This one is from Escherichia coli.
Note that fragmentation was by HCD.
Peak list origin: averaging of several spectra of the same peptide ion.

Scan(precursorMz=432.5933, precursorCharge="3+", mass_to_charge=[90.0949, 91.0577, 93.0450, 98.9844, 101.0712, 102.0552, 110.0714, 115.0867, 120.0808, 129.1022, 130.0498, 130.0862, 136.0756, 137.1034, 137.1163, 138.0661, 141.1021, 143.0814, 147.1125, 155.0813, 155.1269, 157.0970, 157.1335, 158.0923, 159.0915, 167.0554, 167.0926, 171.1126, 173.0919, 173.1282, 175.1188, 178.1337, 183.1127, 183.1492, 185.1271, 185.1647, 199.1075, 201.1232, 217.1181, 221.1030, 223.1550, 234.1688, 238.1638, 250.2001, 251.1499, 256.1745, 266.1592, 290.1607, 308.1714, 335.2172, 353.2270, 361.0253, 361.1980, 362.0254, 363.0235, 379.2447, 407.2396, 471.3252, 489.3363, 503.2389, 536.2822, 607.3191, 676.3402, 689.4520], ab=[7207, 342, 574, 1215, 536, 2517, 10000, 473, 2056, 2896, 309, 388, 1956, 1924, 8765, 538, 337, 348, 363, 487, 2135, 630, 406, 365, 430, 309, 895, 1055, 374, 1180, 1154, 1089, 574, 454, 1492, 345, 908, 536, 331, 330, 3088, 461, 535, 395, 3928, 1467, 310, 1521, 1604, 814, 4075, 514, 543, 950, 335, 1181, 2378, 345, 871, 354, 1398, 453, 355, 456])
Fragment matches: {"102.06": "immonium E", "110.07": "immonium H", "129.10": "int GV-CO", "137.12": "y1-H2O", "155.13": "y1", "157.10": "int GV", "171.11": "int LG", "173.13": "int SL-CO", "183.11": "int SL-H2O", "199.11": "int PT", "201.12": "int SL", "223.16": "a2", "234.17": "int K(+8)P", "238.16": "y2-H2O", "250.20": "int LK(+8)", "251.15": "b2", "256.17": "y2", "290.16": "b3-H2O", "308.17": "b3", "335.22": "y3-H2O", "353.23": "y3", "379.24": "a4", "407.24": "b4", "471.33": "y4-H2O", "489.34": "y4", "536.28": "b5", "607.32": "b6", "676.34": "b7-H2O", "689.45": "y6"}
Match: HLGVEASLK(+8)PTK(+8)
Match confidence: secure
Modifications: a heavy SILAC label on K9 and a heavy SILAC label on K12
Calculated monoisotopic mass: 1294.7580 Da
Matched intensity: 65%
Taxon: Escherichia coli
Order taken from the database: H1-L2, S7-L8